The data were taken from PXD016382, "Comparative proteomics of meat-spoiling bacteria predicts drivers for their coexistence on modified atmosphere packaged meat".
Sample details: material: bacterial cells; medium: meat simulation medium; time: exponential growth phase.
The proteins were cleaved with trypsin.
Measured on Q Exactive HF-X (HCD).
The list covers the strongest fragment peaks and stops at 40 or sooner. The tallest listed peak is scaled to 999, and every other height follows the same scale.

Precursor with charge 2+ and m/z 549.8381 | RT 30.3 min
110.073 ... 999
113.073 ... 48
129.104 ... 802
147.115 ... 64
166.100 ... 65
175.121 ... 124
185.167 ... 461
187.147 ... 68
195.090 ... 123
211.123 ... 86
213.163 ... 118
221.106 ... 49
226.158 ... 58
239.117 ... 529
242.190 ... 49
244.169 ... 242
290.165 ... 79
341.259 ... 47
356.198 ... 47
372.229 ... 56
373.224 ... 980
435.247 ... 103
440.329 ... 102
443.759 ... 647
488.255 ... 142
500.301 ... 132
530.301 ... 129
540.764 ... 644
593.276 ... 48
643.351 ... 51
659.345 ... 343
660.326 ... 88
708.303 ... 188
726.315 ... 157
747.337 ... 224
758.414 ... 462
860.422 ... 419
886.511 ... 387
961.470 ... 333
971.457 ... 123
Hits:
  VIKVEGTQPK: 0.99
Theoretical neutral mass: 1097.6445 Da
Error: +15.6 ppm
Bond coverage: 8 of 9
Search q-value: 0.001
Measured neutral mass: 1097.662 Da
Cleavage: one end was not made by the enzyme
Residues the ladder does not order: G6-T7
Peaks accounted for:
110.073 ... 999 "n/a"
113.073 ... 48 "n/a"
129.104 ... 802 "y1-H2O"
147.115 ... 64 "y1"
166.100 ... 65 "n/a"
175.121 ... 124 "n/a"
185.167 ... 461 "a2"
187.147 ... 68 "n/a"
195.090 ... 123 "n/a"
211.123 ... 86 "n/a"
213.163 ... 118 "b2"
221.106 ... 49 "n/a"
226.158 ... 58 "y2-H2O"
239.117 ... 529 "n/a"
242.190 ... 49 "n/a"
244.169 ... 242 "y2"
290.165 ... 79 "n/a"
341.259 ... 47 "b3"
356.198 ... 47 "n/a"
372.229 ... 56 "y3"
373.224 ... 980 "n/a"
435.247 ... 103 "y8-NH3++"
440.329 ... 102 "b4"
443.759 ... 647 "y8++"
488.255 ... 142 "n/a"
500.301 ... 132 "y9++"
530.301 ... 129 "y5"
540.764 ... 644 "n/a"
593.276 ... 48 "n/a"
643.351 ... 51 "n/a"
659.345 ... 343 "y6"
660.326 ... 88 "n/a"
708.303 ... 188 "n/a"
726.315 ... 157 "n/a"
747.337 ... 224 "n/a"
758.414 ... 462 "y7"
860.422 ... 419 "n/a"
886.511 ... 387 "y8"
961.470 ... 333 "n/a"
971.457 ... 123 "n/a"